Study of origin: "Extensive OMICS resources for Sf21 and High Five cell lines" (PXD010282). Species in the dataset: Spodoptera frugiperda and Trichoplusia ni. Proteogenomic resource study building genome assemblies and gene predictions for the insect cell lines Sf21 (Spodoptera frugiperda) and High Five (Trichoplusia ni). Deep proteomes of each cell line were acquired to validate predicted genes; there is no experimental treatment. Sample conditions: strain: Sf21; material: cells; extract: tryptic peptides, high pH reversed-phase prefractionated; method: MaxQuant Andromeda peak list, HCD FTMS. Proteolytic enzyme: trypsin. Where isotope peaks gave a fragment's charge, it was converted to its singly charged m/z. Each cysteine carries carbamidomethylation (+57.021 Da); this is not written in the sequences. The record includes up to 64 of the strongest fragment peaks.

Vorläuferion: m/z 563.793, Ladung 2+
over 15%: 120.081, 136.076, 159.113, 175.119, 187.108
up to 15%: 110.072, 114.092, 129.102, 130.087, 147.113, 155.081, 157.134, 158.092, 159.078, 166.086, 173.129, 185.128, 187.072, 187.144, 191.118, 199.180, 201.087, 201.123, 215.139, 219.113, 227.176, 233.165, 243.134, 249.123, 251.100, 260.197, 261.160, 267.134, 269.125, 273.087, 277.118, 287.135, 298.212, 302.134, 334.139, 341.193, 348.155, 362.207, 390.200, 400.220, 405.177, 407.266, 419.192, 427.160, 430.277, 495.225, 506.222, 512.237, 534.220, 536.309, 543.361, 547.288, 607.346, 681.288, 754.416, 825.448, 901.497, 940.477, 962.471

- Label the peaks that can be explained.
  147.113: y1 +K
260.197: y2 +I
407.266: y3 +F
536.309: y4 +E
607.346: y5 +A
754.416: y6 +F
825.448: y7 +A
940.477: y8 +D
187.108: b2 +SV
302.134: b3 +D
129.102: y1-18
130.087: y1-17
159.113: a2
159.078: int. DA-28
187.072: int. DA
191.118: int. AF-28
201.087: int. AE
219.113: int. AF
233.165: int. FI-28
249.123: int. EF-28
261.160: int. FI
277.118: int. EF
334.139: int. DAF
348.155: int. FAE
390.200: int. EFI
405.177: int. DAFA
419.192: int. AFAE
495.225: int. FAEF
120.081: imm F

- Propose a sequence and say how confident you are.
  SVDAFAEFIK
Estimated probability: 0.99